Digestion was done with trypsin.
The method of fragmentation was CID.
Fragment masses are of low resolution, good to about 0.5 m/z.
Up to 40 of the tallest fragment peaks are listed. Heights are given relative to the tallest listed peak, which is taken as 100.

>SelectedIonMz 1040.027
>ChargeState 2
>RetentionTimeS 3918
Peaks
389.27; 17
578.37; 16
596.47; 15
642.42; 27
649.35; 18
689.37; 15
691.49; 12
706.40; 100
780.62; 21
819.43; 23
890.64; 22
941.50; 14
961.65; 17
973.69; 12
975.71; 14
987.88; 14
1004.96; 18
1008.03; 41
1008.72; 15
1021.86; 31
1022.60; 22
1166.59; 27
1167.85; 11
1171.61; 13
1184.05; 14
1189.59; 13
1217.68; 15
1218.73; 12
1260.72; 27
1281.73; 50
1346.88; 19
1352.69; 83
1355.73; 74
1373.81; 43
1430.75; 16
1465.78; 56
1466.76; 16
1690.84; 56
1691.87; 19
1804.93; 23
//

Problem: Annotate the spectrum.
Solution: y3 +NQK (389.27), y5 +M(ox)I (649.35), y6 +G (706.40), y7 +I (819.43), y8 +A (890.64), y10 +EM(ox) (1166.59), y11 +D (1281.73), y12 +A (1352.69), y13 +I (1465.78), b12 (1189.59), b13 +A (1260.72), b14 +I (1373.81), b15 +G (1430.75), b17 +M(ox)I (1690.84), b18 +N (1804.93), y6-NH3 (689.37), b7-H2O (596.47), b9-H2O (780.62), b12-H2O (1171.61), b14-H2O (1355.73), y13 M+1 (1466.76), b17 M+1 (1691.87)

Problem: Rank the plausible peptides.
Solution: ATTIAGVIADEM(ox)AIGM(ox)INQK
Confidence: confident, 99%
Also possible: none close

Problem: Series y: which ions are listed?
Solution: y3, y5, y6, y7, y8, y10, y11, y12 and y13.

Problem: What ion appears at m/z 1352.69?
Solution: Identity of m/z 1352.69: y12 - the last 12 residues (ADEMAIGMINQK), charge 1+.

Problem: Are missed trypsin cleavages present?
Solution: There are none.